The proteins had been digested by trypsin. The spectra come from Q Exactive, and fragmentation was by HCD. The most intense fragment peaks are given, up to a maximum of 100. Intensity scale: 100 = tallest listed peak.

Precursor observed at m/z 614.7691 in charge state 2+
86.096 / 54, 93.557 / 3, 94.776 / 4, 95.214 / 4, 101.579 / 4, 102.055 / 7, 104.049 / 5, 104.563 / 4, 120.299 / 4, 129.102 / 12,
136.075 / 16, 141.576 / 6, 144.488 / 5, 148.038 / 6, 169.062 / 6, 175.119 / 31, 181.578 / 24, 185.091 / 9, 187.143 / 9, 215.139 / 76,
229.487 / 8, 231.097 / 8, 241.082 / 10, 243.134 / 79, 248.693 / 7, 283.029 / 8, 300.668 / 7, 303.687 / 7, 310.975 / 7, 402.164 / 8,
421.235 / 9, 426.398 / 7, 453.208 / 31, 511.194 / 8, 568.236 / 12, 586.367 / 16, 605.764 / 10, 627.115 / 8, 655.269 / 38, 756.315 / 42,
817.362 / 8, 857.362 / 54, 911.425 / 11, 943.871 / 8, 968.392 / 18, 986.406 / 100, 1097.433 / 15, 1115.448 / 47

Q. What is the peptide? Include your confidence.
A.
1) IEETTSDYDR - very high, 99%

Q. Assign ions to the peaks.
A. y1 = 175.119, y3 = 453.208, y4 = 568.236, y5 = 655.269, y6 = 756.315, y7 = 857.362, y8 = 986.406, y9 = 1115.448, b2 = 243.134, y8-H2O = 968.392, y9-H2O = 1097.433, a2 = 215.139, p-H2O++ = 605.764, ET internal = 231.097, Imm-L/I = 86.096, Imm-E = 102.055, Imm-Y = 136.075